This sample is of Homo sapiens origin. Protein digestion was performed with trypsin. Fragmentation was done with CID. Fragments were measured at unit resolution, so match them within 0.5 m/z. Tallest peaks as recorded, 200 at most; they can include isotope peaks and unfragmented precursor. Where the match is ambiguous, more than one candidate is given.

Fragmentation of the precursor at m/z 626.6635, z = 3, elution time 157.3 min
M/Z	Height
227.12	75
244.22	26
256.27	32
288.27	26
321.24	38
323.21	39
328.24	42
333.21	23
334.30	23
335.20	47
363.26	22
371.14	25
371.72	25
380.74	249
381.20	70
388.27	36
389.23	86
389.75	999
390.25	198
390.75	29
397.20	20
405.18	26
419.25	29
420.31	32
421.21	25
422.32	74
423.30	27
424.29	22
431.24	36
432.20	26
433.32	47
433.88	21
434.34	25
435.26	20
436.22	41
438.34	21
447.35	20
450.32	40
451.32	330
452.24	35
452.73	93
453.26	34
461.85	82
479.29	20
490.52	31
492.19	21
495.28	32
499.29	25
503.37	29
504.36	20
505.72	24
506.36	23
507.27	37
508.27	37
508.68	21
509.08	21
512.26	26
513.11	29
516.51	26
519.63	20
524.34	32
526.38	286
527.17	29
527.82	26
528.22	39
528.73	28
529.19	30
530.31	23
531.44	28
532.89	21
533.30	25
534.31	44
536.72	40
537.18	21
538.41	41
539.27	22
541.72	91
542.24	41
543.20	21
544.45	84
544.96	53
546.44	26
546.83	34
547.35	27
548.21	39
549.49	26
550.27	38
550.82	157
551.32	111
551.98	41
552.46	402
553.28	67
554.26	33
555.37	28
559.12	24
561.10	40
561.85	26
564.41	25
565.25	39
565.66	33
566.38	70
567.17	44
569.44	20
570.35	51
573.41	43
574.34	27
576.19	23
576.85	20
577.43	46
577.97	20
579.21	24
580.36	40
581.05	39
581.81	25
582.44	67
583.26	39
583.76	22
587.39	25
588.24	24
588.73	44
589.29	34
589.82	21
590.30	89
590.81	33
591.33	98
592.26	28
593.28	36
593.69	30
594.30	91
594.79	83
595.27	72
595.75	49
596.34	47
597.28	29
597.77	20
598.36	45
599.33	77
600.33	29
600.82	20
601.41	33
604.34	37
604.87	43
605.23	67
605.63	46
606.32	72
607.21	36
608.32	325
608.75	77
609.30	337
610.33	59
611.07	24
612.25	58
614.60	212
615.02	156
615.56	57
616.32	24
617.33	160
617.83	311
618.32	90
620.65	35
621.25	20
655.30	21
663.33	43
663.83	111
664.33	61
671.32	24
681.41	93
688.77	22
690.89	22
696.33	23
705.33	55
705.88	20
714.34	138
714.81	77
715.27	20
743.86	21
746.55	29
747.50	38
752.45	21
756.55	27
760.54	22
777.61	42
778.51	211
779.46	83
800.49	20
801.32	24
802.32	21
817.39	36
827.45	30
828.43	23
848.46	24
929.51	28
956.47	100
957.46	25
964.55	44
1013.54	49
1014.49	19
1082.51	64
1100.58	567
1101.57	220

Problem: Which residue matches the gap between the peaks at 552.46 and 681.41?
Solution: The peaks are 128.95 apart, matching glutamate (E) with residue mass 129.04.

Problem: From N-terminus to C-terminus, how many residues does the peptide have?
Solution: It has 14 residues.

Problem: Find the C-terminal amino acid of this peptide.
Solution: Lysine, i.e. K.

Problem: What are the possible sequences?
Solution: LDIREEAEGSPETK(+304.21) - high

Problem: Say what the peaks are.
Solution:
mz,ion
389.75,y4 2+
1100.58,b10
552.46,y2
609.30,b5-H2O
451.32,y1
526.38,y7 2+
1101.57,b10 isotope
778.51,y4
617.33,y9-H2O 2+
550.82,b10 2+ or y12 3+
714.34,b13 2+
663.83,b12 2+
956.47,b8
681.41,y3
541.72,b10-H2O 2+
590.30,b11-H2O 2+
779.46,y4 isotope
461.85,y6 2+
553.28,y2 isotope
1013.54,b9
452.24,y1 isotope
827.45,b7
957.46,b8 isotope
1014.49,b9 isotope

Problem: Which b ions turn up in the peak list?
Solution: b7, b8, b9, b10, b12 and b13.

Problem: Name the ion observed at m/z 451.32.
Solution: m/z 451.32 is due to y1, that is, the last residue (K), charge 1+.

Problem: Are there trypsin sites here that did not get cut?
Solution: missed=1; after R4.

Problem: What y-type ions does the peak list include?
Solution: y1, y2, y3, y4, y6 and y7.